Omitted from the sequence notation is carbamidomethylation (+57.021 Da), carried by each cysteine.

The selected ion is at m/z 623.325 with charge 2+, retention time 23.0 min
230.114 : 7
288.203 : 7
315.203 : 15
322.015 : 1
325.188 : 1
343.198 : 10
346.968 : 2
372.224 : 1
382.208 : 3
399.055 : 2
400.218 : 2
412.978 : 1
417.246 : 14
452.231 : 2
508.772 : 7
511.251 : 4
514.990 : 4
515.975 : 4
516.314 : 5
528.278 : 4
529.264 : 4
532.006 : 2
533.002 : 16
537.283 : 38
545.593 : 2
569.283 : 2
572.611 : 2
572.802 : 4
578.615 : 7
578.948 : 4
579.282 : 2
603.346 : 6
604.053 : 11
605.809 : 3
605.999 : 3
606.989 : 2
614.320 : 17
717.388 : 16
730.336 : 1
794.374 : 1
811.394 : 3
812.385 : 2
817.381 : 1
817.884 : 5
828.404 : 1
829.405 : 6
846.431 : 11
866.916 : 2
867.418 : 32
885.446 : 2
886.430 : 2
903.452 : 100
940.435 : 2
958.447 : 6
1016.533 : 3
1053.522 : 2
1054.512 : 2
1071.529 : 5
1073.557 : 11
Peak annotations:
| m/z | ion |
|---|---|
| 230.114 | b3 |
| 288.203 | y2 |
| 315.203 | a4 |
| 325.188 | b4-H2O |
| 343.198 | b4 |
| 372.224 | a5 |
| 382.208 | b5-H2O |
| 400.218 | b5 |
| 417.246 | y3 |
| 452.231 | y8++ |
| 508.772 | y9++ |
| 511.251 | b6-H2O |
| 516.314 | y4 |
| 528.278 | y10-H2O++ |
| 529.264 | b6 |
| 537.283 | y10++ |
| 572.802 | y11++ |
| 603.346 | y5 |
| 614.320 | prec-H2O++ |
| 717.388 | y6 |
| 730.336 | b8 |
| 811.394 | b9-H2O |
| 812.385 | b9-NH3 |
| 829.405 | b9 |
| 846.431 | y7 |
| 885.446 | y8-H2O |
| 886.430 | y8-NH3 |
| 903.452 | y8 |
| 940.435 | b10-H2O |
| 958.447 | b10 |
| 1016.533 | y9 |
| 1053.522 | b11-H2O |
| 1054.512 | b11-NH3 |
| 1071.529 | b11 |
| 1073.557 | y10 |
Peptide: TAGIGENSVEIR
Match probability: 99%
Could also be: none in contention
Modifications: none; Chemical formula: C51H88N16O20; Calculated mass: 1244.6361 Da; Bond coverage: 11 of 11; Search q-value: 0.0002; From protein: Acetate kinase (ackA, Q931P6); Peptide ends: one end was not made by the enzyme; Stretches of unproven order: none

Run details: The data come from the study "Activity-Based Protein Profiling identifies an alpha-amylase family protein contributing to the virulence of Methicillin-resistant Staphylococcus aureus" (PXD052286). The biological source of the sample is Staphylococcus aureus. Sample conditions: strain: USA300 JE2; material: cells; medium: tryptic soy agar with 100 mM MgCl2; time: 24 h growth; extract: streptavidin enrichment of probe-labelled proteins. The digestion used trypsin. The peptide ions were fragmented by CID; the mass spectrometer was LTQ Orbitrap.